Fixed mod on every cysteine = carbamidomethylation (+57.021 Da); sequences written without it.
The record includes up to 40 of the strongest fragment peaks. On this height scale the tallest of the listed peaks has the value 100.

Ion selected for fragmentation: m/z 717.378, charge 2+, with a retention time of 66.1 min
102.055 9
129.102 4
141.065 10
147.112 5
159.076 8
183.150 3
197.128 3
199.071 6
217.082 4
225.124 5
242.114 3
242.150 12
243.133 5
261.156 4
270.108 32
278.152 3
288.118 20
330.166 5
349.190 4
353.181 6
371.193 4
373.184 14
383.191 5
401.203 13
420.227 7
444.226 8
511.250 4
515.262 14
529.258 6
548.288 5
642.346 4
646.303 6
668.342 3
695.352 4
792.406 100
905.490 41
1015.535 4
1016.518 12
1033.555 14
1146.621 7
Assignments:
147.112 y1 +K
278.152 y2 +M
349.190 y3 +A
420.227 y4 +A
548.288 y5 +Q
695.352 y6 +F
792.406 y7 +P
905.490 y8 +L
1033.555 y9 +Q
159.076 b2 +AS
288.118 b3 +E
401.203 b4 +L
529.258 b5 +Q
642.346 b6 +L
129.102 y1-H2O
1016.518 y9-NH3
141.065 b2-H2O
270.108 b3-H2O
383.191 b4-H2O
511.250 b5-H2O
199.071 internal SE-H2O
217.082 internal SE
225.124 internal EL-H2O
242.150 internal LQ
243.133 internal EL
330.166 internal SEL
353.181 internal ELQ-H2O
371.193 internal ELQ
373.184 internal PFQ
444.226 internal PFQA
515.262 internal PFQAA
646.303 internal PFQAAM
102.055 immonium E
Ranking:
  ASELQLPFQAAMK (very strong, 99%)
Calculated mass: 1432.7384 Da; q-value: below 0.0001; Source protein: MPN domain-containing protein (SMACR_02111, A0A8S8ZKF6); Residues: 1924-1936; Species: Sordaria macrospora

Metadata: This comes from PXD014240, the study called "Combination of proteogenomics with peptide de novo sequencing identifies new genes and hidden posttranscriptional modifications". Source species: Sordaria macrospora. Conditions of this sample: strain: R19027 (wild type); genotype: wild type; genome: PRJNA391581; material: mycelium; time: 7 days; medium: BMM liquid medium; method: trypsin digestion, pH 8. The proteins were cleaved with trypsin.